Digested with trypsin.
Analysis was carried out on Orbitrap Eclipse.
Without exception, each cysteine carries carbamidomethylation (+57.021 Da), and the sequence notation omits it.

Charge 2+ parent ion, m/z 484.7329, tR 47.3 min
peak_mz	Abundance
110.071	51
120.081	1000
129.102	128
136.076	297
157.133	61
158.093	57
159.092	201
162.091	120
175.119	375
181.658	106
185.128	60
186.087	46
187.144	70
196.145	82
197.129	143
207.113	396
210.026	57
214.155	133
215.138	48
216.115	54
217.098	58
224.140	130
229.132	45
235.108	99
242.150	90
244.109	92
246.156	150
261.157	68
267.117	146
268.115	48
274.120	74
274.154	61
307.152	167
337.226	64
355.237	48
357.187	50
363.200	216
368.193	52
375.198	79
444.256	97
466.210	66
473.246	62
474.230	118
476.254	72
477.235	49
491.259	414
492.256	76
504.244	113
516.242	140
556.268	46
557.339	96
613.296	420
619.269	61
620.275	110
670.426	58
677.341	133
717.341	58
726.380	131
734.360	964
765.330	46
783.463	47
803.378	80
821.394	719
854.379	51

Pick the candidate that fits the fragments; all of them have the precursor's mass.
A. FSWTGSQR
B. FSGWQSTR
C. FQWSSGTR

B, which is FSGWQSTR. Looking at matched b and y ions, we get 4 for A, 7 for B and 2 for C.

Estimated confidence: 0.99
Annotation: 120.081 = immonium F, 734.360 = y6, 821.394 = y7, 491.259 = y4, 207.113 = a2, 175.119 = y1, 363.200 = y3, 159.092 = immonium W, 677.341 = y5, 474.230 = y4-NH3, 235.108 = b2, 244.109 = int(GW), 803.378 = y7-H2O, 274.120 = b3-H2O, 473.246 = y4-H2O, 217.098 = b2-H2O, 717.341 = y6-NH3, 158.093 = y1-NH3, 216.115 = int(GW-CO)
Probable co-eluting peptide: QLLPPEDR/2 at m/z 484.26, with 242.150 = b2, 355.237 = b3, 516.242 = y4, 613.296 = y5, 726.380 = y6